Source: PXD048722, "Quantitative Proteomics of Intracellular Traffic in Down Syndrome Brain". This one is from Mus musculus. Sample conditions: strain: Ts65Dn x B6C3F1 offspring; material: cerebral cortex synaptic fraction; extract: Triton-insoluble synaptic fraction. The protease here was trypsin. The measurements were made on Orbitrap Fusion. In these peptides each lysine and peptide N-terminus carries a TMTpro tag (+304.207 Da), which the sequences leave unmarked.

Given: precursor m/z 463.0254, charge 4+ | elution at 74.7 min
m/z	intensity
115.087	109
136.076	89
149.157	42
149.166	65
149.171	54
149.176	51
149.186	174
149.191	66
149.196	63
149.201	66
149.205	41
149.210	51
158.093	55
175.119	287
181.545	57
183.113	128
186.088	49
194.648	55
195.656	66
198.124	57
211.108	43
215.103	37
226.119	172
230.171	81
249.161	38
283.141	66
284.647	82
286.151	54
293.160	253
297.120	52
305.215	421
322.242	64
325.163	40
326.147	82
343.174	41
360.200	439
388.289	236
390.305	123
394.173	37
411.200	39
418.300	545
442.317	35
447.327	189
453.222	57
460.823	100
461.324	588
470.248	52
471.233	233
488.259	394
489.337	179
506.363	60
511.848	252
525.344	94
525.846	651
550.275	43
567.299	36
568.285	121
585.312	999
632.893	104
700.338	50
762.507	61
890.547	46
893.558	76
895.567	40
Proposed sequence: IAKEVDPQGQR
Estimated confidence: high
PTMs: only the fixed ones
Molecular formula: C68[13C]14H139N19[15N]4O24
Calculated mass: 1848.0714 Da
Explained intensity: 67%
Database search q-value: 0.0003
Protein match: Dynamin-1 (Dnm1, P39053)
Protein's organism: Mus musculus
Observed mass: 1848.072 Da
Assigned peaks:
158.093 y1-NH3
175.119 y1
186.088 internal QG
198.124 internal PQ-CO
215.103 internal VD
226.119 internal PQ
283.141 internal PQG
284.647 y5-NH3^2
286.151 y2-NH3
293.160 y5^2
305.215 cleaved tag
343.174 y3-NH3
360.200 y3
390.305 a1
411.200 internal PQGQ
418.300 b1
461.324 b3^2
470.248 y4-H2O
471.233 y4-NH3
488.259 y4
489.337 b2
525.846 b4^2
568.285 y5-NH3
585.312 y5
632.893 b6^2
700.338 y6